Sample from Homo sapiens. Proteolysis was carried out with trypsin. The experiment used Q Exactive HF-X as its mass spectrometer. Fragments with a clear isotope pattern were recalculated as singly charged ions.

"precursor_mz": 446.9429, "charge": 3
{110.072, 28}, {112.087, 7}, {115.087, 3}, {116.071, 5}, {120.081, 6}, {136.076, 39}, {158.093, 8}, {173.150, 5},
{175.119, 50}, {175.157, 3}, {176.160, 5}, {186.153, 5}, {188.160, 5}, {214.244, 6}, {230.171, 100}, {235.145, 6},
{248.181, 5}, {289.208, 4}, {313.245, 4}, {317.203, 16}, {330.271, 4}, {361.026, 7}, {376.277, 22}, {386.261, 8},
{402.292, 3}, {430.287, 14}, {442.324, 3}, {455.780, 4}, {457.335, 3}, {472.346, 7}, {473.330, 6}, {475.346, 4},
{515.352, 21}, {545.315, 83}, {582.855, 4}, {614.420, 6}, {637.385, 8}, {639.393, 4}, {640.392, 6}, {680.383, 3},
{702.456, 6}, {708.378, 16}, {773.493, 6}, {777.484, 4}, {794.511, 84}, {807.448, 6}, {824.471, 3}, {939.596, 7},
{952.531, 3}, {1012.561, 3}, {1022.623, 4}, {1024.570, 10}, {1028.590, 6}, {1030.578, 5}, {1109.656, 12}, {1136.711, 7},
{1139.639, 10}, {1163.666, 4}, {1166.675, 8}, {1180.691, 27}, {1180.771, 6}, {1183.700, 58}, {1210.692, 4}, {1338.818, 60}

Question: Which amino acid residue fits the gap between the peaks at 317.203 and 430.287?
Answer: The step is 113.084; leucine or isoleucine (L/I) has residue mass 113.084 and matches it.

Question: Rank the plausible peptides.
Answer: {"[TMT6plex]-SLDYVK[TMT6plex]R": "99%"}

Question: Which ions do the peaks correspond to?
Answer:
ion	m/z
whole tag	230.17
y4	794.51
b3	545.32
prec	1338.82
y1	175.12
imm Y	136.08
y2-NH3	515.35
b1	317.20
b4	708.38
b2	430.29
y1-NH3	158.09
imm R-NH3	112.09
y3-NH3	614.42
b5	807.45
y4-NH3	777.48
a1	289.21
y6	1022.62
b6(2+)	582.86
a2	402.29
a4	680.38
internal-VK[TMT6plex]	457.34

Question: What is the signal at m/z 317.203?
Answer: The peak at m/z 317.203 belongs to b1, i.e. the first residue (S), charge 1+.

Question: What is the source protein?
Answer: LanC-like protein 2 (LANCL2, Q9NS86), residues 129 to 135.